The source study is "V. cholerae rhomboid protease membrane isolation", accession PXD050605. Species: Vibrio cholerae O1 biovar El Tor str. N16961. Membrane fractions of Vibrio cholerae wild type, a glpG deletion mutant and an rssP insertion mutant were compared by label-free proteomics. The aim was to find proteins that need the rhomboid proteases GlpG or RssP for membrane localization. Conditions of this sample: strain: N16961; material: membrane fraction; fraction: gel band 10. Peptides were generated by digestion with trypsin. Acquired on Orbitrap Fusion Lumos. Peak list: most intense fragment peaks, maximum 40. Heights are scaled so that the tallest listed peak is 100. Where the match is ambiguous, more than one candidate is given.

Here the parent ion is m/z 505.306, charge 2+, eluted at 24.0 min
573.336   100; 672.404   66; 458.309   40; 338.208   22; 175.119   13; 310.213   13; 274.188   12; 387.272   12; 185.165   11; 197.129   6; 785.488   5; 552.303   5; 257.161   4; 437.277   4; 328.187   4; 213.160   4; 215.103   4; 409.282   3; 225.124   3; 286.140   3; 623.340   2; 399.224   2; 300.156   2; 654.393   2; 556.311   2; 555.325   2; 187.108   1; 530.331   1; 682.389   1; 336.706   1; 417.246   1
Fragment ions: {"y1+ +R": 175.12, "y2+ +V": 274.19, "y3+ +I": 387.27, "y4+ +A": 458.31, "y5+ +D": 573.34, "y6+ +V": 672.40, "y6++": 336.71, "y7+ +I": 785.49, "b2+ +[-17.0265]-QL": 225.12, "b3+ +I": 338.21, "b4+ +V": 437.28, "b5+ +D": 552.30, "b6+ +A": 623.34, "y2-NH3+": 257.16, "y5-H2O+": 555.33, "y5-NH3+": 556.31, "y6-H2O+": 654.39, "a2+": 197.13, "a3+": 310.21, "a4+": 409.28, "internal IV-CO": 185.17, "internal VD-CO": 187.11, "internal IV": 213.16, "internal VD": 215.10, "internal VDA": 286.14, "internal DAI": 300.16, "internal IVD": 328.19, "internal IVDA": 399.22}
Putative IDs:
1. [-17.0265]-QLIVDAIVR, probability 99%
PTMs: cyclisation to pyroglutamate on the N-terminus
Calculated monoisotopic mass: 1008.5968 Da
Cleavages seen: 7 of 8
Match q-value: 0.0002
Source protein: CRM domain-containing protein (VC_0635, Q9KU88)
Residues: 60-68
Organism: Vibrio cholerae
Order not fixed by the main ion series: Q1-L2